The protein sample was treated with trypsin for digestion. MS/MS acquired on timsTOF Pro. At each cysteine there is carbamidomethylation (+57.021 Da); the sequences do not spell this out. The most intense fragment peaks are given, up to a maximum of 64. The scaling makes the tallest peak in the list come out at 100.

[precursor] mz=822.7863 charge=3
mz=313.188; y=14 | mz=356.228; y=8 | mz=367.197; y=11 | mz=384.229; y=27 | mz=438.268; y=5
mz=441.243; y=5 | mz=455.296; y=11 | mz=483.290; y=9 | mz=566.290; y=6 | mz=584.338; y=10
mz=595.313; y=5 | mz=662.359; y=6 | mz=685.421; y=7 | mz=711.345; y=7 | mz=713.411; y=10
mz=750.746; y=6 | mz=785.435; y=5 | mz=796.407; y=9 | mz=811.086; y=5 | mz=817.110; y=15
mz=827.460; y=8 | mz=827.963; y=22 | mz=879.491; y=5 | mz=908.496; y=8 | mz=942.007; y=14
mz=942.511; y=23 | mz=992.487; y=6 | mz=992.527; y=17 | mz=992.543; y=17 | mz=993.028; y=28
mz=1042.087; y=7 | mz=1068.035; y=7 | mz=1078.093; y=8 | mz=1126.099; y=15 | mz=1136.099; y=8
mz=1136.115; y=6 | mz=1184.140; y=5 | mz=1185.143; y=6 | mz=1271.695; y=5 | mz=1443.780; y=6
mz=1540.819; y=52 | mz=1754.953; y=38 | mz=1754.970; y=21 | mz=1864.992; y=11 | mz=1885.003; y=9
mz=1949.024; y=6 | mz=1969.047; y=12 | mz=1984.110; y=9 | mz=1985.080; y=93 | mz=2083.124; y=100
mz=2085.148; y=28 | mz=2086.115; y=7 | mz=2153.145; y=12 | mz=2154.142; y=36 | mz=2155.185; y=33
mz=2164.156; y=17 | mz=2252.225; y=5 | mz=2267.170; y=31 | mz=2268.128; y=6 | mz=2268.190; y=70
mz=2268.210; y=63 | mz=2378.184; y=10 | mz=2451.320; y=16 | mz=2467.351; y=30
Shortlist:
1. VVNAVTQTLGTISERPDINTPLK [99%]
Modifications: none; Precursor mass error: -4.8 ppm; Cleavages seen: 11 of 22; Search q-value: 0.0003; Measured neutral mass: 2465.337 Da; Stretches of unproven order: G10-R15, P16-D17, I18-K23
Peak assignments:
mz,ion
313.188,b3
356.228,a4
367.197,b4-NH3
384.229,b4
455.296,a5
483.290,b5
584.338,b6
685.421,y6
785.435,b15(2+)
796.407,b8-NH3
817.110,precursor-NH3(3+)
827.460,y15(2+)
879.491,y8-H2O
942.007,y17(2+)
942.511,y17(2+) M+1
992.543,y18(2+)
1042.087,y19(2+)
1126.099,y21-NH3(2+)
1184.140,y22(2+)
1540.819,y14
1754.970,y16
1864.992,y17-H2O
1984.110,y18
2083.124,y19
2154.142,y20
2268.210,y21